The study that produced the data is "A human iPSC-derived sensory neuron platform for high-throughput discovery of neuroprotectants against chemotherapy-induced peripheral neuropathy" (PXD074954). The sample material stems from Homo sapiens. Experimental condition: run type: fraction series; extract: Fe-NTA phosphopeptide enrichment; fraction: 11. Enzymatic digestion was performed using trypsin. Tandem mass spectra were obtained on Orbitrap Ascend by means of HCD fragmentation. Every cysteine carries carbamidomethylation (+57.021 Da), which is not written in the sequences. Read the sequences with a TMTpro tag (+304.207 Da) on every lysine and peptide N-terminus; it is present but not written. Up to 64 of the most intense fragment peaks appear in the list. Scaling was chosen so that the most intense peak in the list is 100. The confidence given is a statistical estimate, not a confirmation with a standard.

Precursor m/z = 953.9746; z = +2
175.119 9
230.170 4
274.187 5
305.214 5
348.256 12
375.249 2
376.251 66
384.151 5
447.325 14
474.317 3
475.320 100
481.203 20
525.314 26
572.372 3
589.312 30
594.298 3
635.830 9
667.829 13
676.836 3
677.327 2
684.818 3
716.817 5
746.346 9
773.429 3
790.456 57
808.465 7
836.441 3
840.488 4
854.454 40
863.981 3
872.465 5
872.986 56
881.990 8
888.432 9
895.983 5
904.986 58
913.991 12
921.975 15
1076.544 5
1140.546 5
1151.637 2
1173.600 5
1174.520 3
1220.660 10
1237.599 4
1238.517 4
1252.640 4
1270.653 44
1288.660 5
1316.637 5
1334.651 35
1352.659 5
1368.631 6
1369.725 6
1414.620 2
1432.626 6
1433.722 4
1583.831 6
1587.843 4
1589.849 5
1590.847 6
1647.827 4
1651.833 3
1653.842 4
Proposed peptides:
  AVPPGNDPVS(ph)PAM(ox)VR (confidence 99%)
Modifications: phosphorylation on S10 and oxidation on M13 | Elemental formula: C73[13C]7H133N20[15N]2O27PS | Monoisotopic mass: 1905.9344 Da | Precursor mass error: +0.1 ppm | Cleavages seen: 9 of 14 | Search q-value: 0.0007 | Protein match: Ubiquitin carboxyl-terminal hydrolase 19 (USP19, O94966) | Protein positions: 235-249 | Precursor neutral mass: 1905.935 Da | Residues whose order the peaks leave open: G5-N6, D7-V9, P11-M13
Peak annotations:
475.320	b2
376.251	b1
904.986	parent-H3PO4^2
854.454	y8-H3PO4
1334.651	y13-H3PO4
589.312	y5
525.314	y5-CH4SO
481.203	internal PPGND
921.975	parent-CH4SO^2
447.325	a2
667.829	y13-H3PO4^2
348.256	a1
1220.660	b10-H3PO4
175.119	y1
888.432	y8-CH4SO
1432.626	y13
1368.631	y13-CH4SO
305.214	intact tag
274.187	y2
716.817	y13^2
384.151	internal PGND
1140.546	y11-H3PO4
1238.517	y11
1433.722	y14-H3PO4
1237.599	y12-H3PO4
840.488	b6
1174.520	y11-CH4SO
572.372	b3
684.818	y13-CH4SO^2
1414.620	y13-H2O
1151.637	b9